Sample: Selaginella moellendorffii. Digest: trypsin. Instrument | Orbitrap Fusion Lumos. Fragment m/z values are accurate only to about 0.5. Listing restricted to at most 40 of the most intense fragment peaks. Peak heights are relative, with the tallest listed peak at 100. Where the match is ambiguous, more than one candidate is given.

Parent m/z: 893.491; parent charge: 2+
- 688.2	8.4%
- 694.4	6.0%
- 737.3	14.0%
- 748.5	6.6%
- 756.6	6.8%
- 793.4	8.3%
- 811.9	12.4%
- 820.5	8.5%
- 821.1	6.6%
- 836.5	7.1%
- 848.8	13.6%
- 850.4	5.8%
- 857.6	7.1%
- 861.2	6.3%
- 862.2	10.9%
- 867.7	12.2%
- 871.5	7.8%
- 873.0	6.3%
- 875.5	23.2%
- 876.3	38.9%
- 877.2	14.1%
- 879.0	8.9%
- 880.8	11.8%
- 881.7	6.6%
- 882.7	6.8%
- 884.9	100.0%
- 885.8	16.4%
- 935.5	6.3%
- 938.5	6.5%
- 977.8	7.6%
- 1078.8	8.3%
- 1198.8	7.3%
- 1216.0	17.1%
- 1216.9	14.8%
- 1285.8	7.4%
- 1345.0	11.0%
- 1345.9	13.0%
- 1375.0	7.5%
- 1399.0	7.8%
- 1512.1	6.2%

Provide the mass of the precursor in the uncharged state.
With 1.00728 as the proton mass, (m/z − 1.00728) × 2 = 1784.967 Da.

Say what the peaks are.
mz,ion
848.8,y7
977.8,y8 +E
1078.8,y9 +T
1216.0,y10 +H
1345.0,y11 +E
737.3,y12++ +K
1285.8,b11
1399.0,b12 +L
1512.1,b13 +L
1198.8,y10-NH3
884.9,precursor-H2O++
1216.9,y10 iso1

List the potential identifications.
* EAIKEHTESFLLLQK	0.99

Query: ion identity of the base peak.
Ion precursor-H2O++ is the peak at m/z 884.9: the whole peptide after loss of water.

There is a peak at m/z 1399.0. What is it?
The identity of the m/z 1399.0 peak is b12: the first 12 residues (EAIKEHTESFLL), charge 1+.

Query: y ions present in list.
y7, y8, y9, y10, y11 and y12.